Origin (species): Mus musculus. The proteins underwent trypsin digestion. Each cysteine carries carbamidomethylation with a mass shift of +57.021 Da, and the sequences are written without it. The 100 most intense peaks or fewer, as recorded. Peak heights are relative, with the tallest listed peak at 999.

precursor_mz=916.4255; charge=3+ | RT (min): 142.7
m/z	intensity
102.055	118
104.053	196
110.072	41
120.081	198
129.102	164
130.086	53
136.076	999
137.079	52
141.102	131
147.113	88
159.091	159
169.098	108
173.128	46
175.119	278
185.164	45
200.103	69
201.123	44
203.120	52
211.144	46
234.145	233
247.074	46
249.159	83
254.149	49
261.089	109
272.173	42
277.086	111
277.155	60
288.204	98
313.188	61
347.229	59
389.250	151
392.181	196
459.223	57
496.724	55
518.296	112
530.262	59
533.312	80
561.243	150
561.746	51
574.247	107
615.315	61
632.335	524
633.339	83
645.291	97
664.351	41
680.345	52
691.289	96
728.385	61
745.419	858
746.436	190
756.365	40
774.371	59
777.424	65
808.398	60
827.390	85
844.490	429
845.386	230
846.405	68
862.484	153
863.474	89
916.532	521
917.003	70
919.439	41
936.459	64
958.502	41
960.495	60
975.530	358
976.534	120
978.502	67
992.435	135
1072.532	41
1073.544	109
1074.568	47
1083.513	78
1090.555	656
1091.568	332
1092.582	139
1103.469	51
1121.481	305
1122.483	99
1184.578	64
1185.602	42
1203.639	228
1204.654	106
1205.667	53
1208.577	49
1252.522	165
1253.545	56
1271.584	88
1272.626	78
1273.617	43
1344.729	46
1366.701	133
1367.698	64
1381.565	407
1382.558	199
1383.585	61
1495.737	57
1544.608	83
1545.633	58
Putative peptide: APPTYDTVM[+15.9949]EMEYLDMVLNETLR (99%)
Modified residues: oxidation on M9
Theoretical neutral mass: 2746.2540 Da
Precursor error: +0.2 ppm
Explained intensity: 64%
Cleavages seen: 17 of 22
Measured neutral mass: 2746.255 Da
Order taken from the database: A1-P2, P3-Y5, T7-M9
Peak identities: 102.055 imm(E), 104.053 imm(M), 136.076 imm(Y), 137.079 imm(Y) isotope, 141.102 a2, 169.098 b2, 173.128 internal-TV-CO, 175.119 y1, 201.123 internal-TV, 247.074 internal-DM, 249.159 internal-YL-CO, 261.089 internal-EM, 277.086 internal-M[+15.9949]E, 277.155 internal-YL, 288.204 y2, 389.250 y3, 392.181 internal-YLD, 459.223 internal-PPTY, 518.296 y4, 530.262 b5, 574.247 internal-PPTYD, 615.315 y5-NH3, 632.335 y5, 633.339 y5 isotope, 645.291 b6, 745.419 y6, 827.390 b8-H2O, 844.490 y7, 958.502 y8-NH3, 975.530 y8, 976.534 y8 isotope, 992.435 b9, 1090.555 y9, 1091.568 y9 isotope, 1103.469 b10-H2O, 1121.481 b10, 1122.483 b10 isotope, 1203.639 y10, 1252.522 b11, 1366.701 y11, 1367.698 y11 isotope, 1381.565 b12, 1382.558 b12 isotope, 1495.737 y12